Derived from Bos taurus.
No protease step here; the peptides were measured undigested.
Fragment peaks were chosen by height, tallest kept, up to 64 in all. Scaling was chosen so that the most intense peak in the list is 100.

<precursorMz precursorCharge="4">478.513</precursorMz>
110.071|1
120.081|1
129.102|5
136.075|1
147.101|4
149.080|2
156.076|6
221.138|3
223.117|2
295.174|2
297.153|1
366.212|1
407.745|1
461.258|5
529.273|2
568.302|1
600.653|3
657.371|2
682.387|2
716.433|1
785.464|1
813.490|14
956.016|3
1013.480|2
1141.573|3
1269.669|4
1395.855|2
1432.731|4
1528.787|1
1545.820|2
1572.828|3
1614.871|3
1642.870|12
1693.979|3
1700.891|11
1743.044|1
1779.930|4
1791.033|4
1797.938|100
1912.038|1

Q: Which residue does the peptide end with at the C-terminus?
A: Histidine, i.e. H.

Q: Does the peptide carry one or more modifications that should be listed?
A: No.

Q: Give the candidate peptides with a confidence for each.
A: LPQSRFSYFKKYPIH
Probability: 99%
Other contenders: none in contention

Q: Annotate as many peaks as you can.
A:
110.071 imm H
120.081 imm F
136.075 imm Y
156.076 y1
366.212 y3
529.273 y4
657.371 y5
785.464 y6
956.016 prec++
1528.787 b12-NH3
1545.820 b12
1572.828 y12
1614.871 a13
1642.870 b13
1700.891 y13
1779.930 y14-H2O
1797.938 y14

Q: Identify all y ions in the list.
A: y1, y3, y4, y5, y6, y12, y13 and y14.